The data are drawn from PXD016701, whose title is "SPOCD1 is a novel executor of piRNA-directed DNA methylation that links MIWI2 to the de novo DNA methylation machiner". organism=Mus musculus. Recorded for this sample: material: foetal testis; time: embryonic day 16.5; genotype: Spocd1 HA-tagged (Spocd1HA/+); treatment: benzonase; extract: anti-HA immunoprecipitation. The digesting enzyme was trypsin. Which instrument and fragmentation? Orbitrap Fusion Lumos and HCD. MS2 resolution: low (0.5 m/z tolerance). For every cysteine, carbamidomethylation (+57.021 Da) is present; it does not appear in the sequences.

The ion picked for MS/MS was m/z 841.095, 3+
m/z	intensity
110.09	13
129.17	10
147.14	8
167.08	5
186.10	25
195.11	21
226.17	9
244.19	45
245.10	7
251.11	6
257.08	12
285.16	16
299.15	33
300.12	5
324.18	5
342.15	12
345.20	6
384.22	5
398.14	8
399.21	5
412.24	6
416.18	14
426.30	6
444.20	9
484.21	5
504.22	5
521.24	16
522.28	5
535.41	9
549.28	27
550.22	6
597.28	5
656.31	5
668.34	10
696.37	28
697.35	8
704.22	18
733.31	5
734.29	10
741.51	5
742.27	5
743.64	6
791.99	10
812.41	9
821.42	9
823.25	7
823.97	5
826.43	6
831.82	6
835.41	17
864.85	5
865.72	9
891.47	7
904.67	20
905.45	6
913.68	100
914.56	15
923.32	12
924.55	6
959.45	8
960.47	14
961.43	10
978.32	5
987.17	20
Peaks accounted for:
y1 +K 147.14
y2 +P 244.19
y3 +T 345.20
y4 +V 444.20
y6 +PD 656.31
y7 +R 812.41
y9(2+) +KE 535.41
y14(2+) 821.42
y15(2+) +S 864.85
y16(2+) +P 913.68
y17(2+) +F 987.17
y18(3+) +H 704.22
b2 +AN 186.10
b3 +L 299.15
b4 +L 412.24
b5 +H 549.28
b6 +F 696.37
y1-H2O 129.17
y2-H2O 226.17
y4-H2O 426.30
y16-H2O(2+) 904.67
a4 384.22
a6 668.34
parent-H2O(3+) 835.41
immonium H 110.09
b5 isotope 550.22
b6 isotope 697.35
Putative IDs:
1. ANLLHFPSAQEEDKERPDVTPK - 0.99
PTMs: none; Calculated mass: 2520.2609 Da; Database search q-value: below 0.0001; Observed mass: 2520.263 Da